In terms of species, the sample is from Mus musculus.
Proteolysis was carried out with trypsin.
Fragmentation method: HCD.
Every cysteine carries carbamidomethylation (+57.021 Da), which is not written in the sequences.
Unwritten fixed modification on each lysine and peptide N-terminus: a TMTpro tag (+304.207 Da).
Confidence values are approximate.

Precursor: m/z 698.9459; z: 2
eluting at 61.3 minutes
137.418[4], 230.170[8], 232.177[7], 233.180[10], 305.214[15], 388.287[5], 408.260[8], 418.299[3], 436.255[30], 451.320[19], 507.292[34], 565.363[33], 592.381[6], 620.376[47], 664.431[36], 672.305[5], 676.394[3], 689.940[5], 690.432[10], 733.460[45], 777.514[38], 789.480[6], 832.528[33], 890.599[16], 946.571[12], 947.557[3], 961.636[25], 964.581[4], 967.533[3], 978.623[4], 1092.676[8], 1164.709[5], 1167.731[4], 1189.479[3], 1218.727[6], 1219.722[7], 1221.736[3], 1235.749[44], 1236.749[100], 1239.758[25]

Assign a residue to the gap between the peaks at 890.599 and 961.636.
The difference is 71.037, which corresponds to alanine (A), residue mass 71.037.

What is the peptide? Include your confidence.
1) MAIIVNK	high

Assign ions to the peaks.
[(305.214, "whole tag"), (408.260, "a1"), (436.255, "b1"), (451.320, "y1"), (507.292, "b2"), (565.363, "y2"), (592.381, "a3"), (620.376, "b3"), (664.431, "y3"), (689.940, "p-H2O(2+)"), (690.432, "p-NH3(2+)"), (733.460, "b4"), (777.514, "y4"), (832.528, "b5"), (890.599, "y5"), (946.571, "b6"), (961.636, "y6")]

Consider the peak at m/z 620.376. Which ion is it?
At m/z 620.376: b3, corresponding to the first 3 residues (MAI), charge 1+.

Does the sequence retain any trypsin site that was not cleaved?
No missed sites.

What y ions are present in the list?
y1, y2, y3, y4, y5 and y6.